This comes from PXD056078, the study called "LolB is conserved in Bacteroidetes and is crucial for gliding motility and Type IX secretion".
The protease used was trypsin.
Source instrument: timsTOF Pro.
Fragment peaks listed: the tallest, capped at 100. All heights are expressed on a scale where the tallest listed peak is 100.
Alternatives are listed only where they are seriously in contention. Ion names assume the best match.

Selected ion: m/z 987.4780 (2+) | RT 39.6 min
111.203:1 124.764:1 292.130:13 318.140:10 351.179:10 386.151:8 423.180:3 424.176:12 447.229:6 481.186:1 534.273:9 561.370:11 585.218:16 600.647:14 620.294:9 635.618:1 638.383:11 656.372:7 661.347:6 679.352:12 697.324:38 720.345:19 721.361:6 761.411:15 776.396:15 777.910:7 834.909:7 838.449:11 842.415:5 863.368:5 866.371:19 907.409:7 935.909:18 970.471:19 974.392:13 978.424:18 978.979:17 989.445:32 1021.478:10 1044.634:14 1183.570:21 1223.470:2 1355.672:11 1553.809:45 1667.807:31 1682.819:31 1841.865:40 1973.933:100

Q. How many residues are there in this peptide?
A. It has 17 residues.

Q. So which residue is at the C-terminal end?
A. Lysine, written K.

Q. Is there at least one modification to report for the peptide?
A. Negative.

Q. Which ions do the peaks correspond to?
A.
447.229	y3 +WNK
534.273	y4 +S
697.324	y5 +Y
1183.570	y10
1355.672	y12 +TA
776.396	y14^2+ +PV
1682.819	y15 +M
292.130	b2 +YQ
720.345	b6
978.979	prec-NH3^2+

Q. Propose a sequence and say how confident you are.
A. YQMPVTAATTNVYSWNK
Confidence in the match: high

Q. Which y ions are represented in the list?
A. y3, y4, y5, y10, y12, y14 and y15.

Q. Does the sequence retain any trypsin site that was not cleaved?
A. No site was missed.

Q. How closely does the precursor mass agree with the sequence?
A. Theoretical m/z 987.4749; mass error +3.1 ppm.